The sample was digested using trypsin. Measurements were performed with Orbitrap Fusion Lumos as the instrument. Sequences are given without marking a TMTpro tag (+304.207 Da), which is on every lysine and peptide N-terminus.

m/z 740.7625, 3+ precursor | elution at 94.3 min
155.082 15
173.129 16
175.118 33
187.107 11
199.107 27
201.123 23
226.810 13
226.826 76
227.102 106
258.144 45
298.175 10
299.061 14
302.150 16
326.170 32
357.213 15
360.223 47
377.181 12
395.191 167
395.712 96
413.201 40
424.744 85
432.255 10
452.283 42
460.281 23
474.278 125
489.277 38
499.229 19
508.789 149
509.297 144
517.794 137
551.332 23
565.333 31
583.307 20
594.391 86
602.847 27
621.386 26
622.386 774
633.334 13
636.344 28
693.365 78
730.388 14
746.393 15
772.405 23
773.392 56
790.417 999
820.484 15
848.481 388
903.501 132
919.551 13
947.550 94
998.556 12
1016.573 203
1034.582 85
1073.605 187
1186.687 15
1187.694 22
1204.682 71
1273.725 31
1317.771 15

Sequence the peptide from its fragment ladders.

Converting the precursor at m/z 740.7625 (3+) to neutral mass gives 2219.266 Da.

Take water plus a proton (19.018) as the start and read the y series from the C-terminus:
y1 175.118: +156.100 = R
y 432.255: +257.137 = a gap, perhaps R + T
y 489.277: +57.022 = G
y 636.344: +147.067 = F
y 693.365: +57.021 = G
y 790.417: +97.052 = P
y 903.501: +113.084 = L/I
y 1073.605: +170.104 = a gap, perhaps A + V, or G + L/I
y 1186.687: +113.082 = L/I
y 1273.725: +87.038 = S
Intact peptide (MH+) less the final y ion: 946.55 = a gap that this step does not resolve

b ions: N-terminus first, starting mass one proton (1.007):
b1 452.283: +451.276 = F with the terminal +304.21
b3 622.386: +170.103 = a gap, perhaps A + V, or G + L/I
b5 848.481: +226.095 = a gap, perhaps E + P
b6 947.550: +99.069 = V
b7 1034.582: +87.032 = S
b9 1204.682: +170.100 = a gap, perhaps A + V, or G + L/I
b10 1317.771: +113.089 = L/I

Joining the ladders at b 1204.682 and y 1073.605: 57.01 = G

What the steps support is F{170.103}{226.095}VSLGLLPGFG{257.137}R; they leave the rest open. L is written for L/I.

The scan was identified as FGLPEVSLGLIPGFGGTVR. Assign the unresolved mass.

GL weighs 170.106, for the gap of 170.103.
PE weighs 226.095, for the gap of 226.095.
GTV weighs 257.138, for the gap of 257.137.
The peptide's calculated mass is 2219.264 Da.

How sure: 99%
What each peak is: 790.417: y8, 622.386: b3, 848.481: b5, 1073.605: y11, 903.501: y9, 227.102: internal PE, 395.712: y8++, 947.550: b6, 594.391: a3, 1034.582: b7, 693.365: y7, 1204.682: b9, 773.392: y8-NH3, 258.144: internal SLG, 452.283: b1, 413.201: internal PEVS, 489.277: y5, 175.118: y1, 326.170: internal PEV, 1273.725: y13, 636.344: y6, 199.107: internal PE-CO, 201.123: internal SL, 772.405: y8-H2O, 583.307: internal PEVSLG, 173.129: internal SL-CO, 302.150: internal PGF, 820.484: a5, 357.213: internal VSLG, 1186.687: y12, 155.082: internal PG, 1317.771: b10, 919.551: a6, 187.107: internal VS, 432.255: y4